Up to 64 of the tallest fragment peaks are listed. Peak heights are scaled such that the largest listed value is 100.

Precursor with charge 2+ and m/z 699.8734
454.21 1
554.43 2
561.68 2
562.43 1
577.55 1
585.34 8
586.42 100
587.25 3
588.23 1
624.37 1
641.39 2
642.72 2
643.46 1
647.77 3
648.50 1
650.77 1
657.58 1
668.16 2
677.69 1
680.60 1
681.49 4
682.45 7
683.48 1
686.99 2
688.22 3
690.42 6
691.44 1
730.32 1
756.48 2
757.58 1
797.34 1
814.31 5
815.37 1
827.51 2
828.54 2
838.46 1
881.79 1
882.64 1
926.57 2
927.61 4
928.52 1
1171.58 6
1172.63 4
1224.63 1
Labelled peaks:
m/z 927.61: y8
m/z 1171.58: y10
m/z 586.42: y10^2+
m/z 814.31: b7
m/z 682.45: y6-18
m/z 683.48: y6-18 isotope
m/z 815.37: b7 isotope
m/z 928.52: y8 isotope
m/z 1172.63: y10 isotope
Best candidate: NLPM(+15.99)LNDPTVLR, 0.99
Calculated mass: 1397.7337 Da | Mass error: -1.0 ppm | Backbone bonds with an ion: 3 of 11 | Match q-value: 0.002 | Stretches of unproven order: N1-L2, P3-M4, L5-D7, P8-R12

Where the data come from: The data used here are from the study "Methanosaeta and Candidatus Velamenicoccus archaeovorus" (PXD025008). Sample conditions: run type: fraction series; organism: Methanosaeta and Candidatus Velamenicoccus archaeovorus (enrichment culture); material: cells; medium: methanogenic medium with limonene as carbon source; extract: 10 000 S pellet (10kS cells); fraction: gel slice 01. The peptides come from proteins digested with trypsin. Spectra were acquired by CID fragmentation; the instrument was LTQ Orbitrap Velos. Fragment masses are of low resolution, good to about 0.5 m/z.